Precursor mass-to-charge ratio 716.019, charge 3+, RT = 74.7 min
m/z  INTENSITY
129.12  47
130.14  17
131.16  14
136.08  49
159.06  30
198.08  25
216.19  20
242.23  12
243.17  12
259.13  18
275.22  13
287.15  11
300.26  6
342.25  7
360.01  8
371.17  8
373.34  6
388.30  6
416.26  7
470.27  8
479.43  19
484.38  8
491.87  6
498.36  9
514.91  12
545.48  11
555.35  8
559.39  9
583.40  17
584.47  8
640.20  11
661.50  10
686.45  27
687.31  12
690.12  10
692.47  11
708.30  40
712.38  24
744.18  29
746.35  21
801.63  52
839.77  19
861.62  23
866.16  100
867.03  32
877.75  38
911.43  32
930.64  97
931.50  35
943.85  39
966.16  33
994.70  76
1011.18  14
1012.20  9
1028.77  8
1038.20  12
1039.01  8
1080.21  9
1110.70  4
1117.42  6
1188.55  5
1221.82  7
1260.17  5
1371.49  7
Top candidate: ASGAEEDDSELQRAWGALIK, confident
Formula: C91H144N26O34; Theoretical neutral mass: 2145.0338 Da; Backbone bonds with an ion: 9 of 19; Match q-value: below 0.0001; Species: Mus musculus; Residues whose order the peaks leave open: D8-A17, I19-K20
Identified fragments: [(129.12, "y1-H2O"), (198.08, "b3-H2O"), (216.19, "b3"), (242.23, "y2-H2O"), (243.17, "y2-NH3"), (259.13, "a4"), (287.15, "b4"), (373.34, "y3"), (416.26, "b5"), (484.38, "y5-NH3"), (692.47, "y19^3"), (744.18, "y13^2"), (801.63, "y14^2"), (866.16, "y15^2"), (930.64, "y16^2"), (943.85, "b18^2"), (966.16, "y17^2"), (994.70, "y18^2"), (1038.20, "y19^2")]

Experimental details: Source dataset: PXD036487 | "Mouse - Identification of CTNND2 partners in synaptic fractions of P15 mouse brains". Sample organism: Mus musculus. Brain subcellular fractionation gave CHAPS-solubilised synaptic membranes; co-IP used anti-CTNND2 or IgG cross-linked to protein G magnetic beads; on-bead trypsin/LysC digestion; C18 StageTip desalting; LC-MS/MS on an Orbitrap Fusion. The sample: strain: Swiss; material: brain synaptic membrane fraction; time: postnatal day 15. The proteins were cleaved with trypsin. Fragmentation was carried out by HCD, with Orbitrap Fusion as the instrument. Fragment tolerance: 0.5 m/z.